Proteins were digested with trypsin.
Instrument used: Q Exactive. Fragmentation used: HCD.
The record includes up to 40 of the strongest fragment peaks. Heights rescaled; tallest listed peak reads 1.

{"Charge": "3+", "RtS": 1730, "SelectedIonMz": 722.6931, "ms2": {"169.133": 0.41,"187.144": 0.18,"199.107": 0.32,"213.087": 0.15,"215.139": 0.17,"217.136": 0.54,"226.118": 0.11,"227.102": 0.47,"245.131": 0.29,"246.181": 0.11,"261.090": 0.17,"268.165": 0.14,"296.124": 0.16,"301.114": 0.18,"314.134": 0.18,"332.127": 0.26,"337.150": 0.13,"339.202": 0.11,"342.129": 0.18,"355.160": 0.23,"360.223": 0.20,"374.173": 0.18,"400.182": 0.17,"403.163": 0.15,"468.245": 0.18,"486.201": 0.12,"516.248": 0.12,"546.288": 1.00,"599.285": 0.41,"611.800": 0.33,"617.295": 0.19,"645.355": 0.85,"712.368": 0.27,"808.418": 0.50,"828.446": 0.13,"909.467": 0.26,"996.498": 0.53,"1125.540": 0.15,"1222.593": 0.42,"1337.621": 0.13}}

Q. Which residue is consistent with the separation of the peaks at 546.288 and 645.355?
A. Subtraction gives 99.067, which matches the residue mass of valine (V) (99.068).

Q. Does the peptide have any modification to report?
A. None.

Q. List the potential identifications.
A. IMEAATIVDPESTYVGENVK
Chance of being right: 0.99

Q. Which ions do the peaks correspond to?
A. 246.18 = y2+; 360.22 = y3+; 546.29 = y5+; 645.36 = y6+; 808.42 = y7+; 909.47 = y8+; 996.50 = y9+; 1125.54 = y10+; 1222.59 = y11+; 611.80 = y11++; 1337.62 = y12+; 245.13 = b2+; 374.17 = b3+; 516.25 = b5+; 617.30 = b6+; 599.29 = b6-H2O+; 712.37 = b7-H2O+; 217.14 = a2+; 187.14 = internal TI-CO; 199.11 = internal PE-CO; 213.09 = internal DP; 215.14 = internal TI; 227.10 = internal PE; 261.09 = internal ME; 296.12 = internal PES-H2O; 301.11 = internal GEN; 314.13 = internal PES; 332.13 = internal MEA; 342.13 = internal DPE; 400.18 = internal VGEN; 403.16 = internal MEAA

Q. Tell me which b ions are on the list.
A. b2, b3, b5 and b6.

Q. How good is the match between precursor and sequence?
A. The calculated value is m/z 722.6927, and the resulting error is +0.6 ppm.

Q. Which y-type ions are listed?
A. y2, y3, y5, y6, y7, y8, y9, y10, y11 and y12.